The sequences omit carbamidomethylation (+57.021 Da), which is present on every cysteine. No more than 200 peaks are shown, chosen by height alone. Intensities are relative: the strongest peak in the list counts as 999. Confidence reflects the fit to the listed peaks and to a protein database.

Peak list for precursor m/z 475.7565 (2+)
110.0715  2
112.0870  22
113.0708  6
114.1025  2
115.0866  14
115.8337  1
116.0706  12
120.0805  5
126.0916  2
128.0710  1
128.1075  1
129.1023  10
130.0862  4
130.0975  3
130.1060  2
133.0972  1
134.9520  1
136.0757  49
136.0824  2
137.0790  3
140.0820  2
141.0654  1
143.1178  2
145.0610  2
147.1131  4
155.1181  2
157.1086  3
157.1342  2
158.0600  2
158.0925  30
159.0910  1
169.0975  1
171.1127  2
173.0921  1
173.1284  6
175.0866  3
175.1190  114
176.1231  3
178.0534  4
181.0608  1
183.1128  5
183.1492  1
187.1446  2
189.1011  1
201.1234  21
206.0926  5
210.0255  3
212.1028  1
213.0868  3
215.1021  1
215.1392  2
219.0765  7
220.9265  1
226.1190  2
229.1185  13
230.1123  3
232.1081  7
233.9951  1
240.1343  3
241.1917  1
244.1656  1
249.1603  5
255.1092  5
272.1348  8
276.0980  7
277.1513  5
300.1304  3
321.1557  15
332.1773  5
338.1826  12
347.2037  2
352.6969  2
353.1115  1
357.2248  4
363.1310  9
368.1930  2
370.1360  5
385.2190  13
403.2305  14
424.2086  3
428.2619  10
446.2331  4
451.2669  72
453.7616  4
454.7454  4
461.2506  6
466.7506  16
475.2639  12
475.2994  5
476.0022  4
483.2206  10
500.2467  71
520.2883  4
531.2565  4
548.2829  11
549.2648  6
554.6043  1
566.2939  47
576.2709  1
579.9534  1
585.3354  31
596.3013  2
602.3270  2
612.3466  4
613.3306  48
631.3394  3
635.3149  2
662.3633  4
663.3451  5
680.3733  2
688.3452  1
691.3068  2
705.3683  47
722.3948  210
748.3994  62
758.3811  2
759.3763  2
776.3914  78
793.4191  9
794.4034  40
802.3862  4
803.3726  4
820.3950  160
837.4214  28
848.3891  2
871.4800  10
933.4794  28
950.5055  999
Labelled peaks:
y1 +R	175.1190
y2 +Y	338.1826
y3 +L	451.2669
y4 +D	566.2939
y5 +R	722.3948
y6 +D	837.4214
b2 +ID	229.1185
b3 +R	385.2190
b4 +D	500.2467
b5 +L	613.3306
b6 +Y	776.3914
y1-H2O	157.1086
y1-NH3	158.0925
y2-NH3	321.1557
y4-H2O	548.2829
y4-NH3	549.2648
y5-NH3	705.3683
y5-H2O++	352.6969
y6-NH3	820.3950
b3-NH3	368.1930
b4-NH3	483.2206
b5-NH3	596.3013
b6-H2O	758.3811
a2	201.1234
a3	357.2248
a5	585.3354
a6	748.3994
p-H2O++	466.7506
p	950.5055
int DR	272.1348
imm R-NH3	112.0870
imm Y	136.0757
imm Y isotope	137.0790
y1 isotope	176.1231
Plausible peptides:
  IDRDLYR (confidence 0.99)
PTMs: none | Mass error: +0.3 ppm | Matched intensity: 85% | Bonds covered: 6 of 6 | Protein match: Desmoplakin (DSP, P15924) | Position in protein: 2154-2160 | Neutral mass: 949.498 Da | Order not shown by the fragments: none

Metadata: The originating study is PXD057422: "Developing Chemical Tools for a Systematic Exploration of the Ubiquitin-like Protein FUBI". Biological source: Homo sapiens. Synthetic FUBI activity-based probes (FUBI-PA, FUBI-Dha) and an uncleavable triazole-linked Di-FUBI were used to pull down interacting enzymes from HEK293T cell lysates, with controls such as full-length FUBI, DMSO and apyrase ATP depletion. The sample: strain: HEK293T; material: cell lysate pulldown; extract: neutravidin affinity pulldown. Proteins were cut into peptides with trypsin. Instrument for these spectra: Orbitrap Exploris 480. Note that fragments of known charge are reported as if singly charged.